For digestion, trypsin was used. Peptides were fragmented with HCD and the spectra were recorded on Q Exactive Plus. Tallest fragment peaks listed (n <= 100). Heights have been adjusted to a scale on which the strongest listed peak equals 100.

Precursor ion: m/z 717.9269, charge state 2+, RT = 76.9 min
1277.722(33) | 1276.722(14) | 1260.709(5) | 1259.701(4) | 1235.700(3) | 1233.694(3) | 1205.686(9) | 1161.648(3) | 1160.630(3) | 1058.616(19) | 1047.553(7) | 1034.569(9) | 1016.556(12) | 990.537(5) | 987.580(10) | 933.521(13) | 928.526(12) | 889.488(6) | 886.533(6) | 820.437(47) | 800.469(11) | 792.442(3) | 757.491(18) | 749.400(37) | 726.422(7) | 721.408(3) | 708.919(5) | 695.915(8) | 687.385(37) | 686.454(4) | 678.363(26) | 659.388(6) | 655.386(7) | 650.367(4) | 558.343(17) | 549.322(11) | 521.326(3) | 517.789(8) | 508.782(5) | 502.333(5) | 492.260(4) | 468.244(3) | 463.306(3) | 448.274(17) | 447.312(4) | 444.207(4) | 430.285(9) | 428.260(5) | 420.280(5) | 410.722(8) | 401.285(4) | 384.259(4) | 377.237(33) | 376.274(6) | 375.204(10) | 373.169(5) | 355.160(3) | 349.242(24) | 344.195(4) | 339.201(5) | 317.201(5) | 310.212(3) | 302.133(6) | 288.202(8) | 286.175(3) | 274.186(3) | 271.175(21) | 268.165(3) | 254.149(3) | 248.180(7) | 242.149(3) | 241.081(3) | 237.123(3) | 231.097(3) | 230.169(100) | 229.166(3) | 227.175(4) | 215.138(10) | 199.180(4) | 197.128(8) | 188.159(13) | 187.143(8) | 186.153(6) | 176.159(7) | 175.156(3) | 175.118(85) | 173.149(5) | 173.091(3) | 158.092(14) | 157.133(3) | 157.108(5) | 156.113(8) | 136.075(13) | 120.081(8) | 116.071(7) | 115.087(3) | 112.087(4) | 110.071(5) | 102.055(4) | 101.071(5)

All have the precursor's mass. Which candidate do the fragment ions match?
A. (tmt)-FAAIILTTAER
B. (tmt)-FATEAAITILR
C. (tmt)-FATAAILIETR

Candidate B.

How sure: very high
Marked peaks:
m/z 102.055: immonium E
m/z 112.087: immonium R-NH3
m/z 120.081: immonium F
m/z 157.108: y(1)-H2O
m/z 158.092: y(1)-NH3
m/z 173.091: int. AT
m/z 175.118: y(1)
m/z 187.143: int. IT-CO
m/z 197.128: int. IT-H2O
m/z 199.180: int. IL-CO
m/z 215.138: int. IT
m/z 227.175: int. IL
m/z 230.169: intact tag
m/z 231.097: int. TE
m/z 268.165: int. AIT-H2O
m/z 271.175: y(2)-NH3
m/z 286.175: int. AIT
m/z 288.202: y(2)
m/z 302.133: int. ATE
m/z 349.242: a(1)
m/z 373.169: int. ATEA
m/z 377.237: b(1)
m/z 384.259: y(3)-NH3
m/z 401.285: y(3)
m/z 420.280: a(2)
m/z 448.274: b(2)
m/z 502.333: y(4)
m/z 521.326: a(3)
m/z 549.322: b(3)
m/z 650.367: a(4)
m/z 678.363: b(4)
m/z 686.454: y(6)
m/z 708.919: precursor-H2O++
m/z 721.408: a(5)
m/z 749.400: b(5)
m/z 757.491: y(7)
m/z 792.442: a(6)
m/z 820.437: b(6)
m/z 886.533: y(8)
m/z 933.521: b(7)
m/z 987.580: y(9)
m/z 1016.556: b(8)-H2O
m/z 1034.569: b(8)
m/z 1058.616: y(10)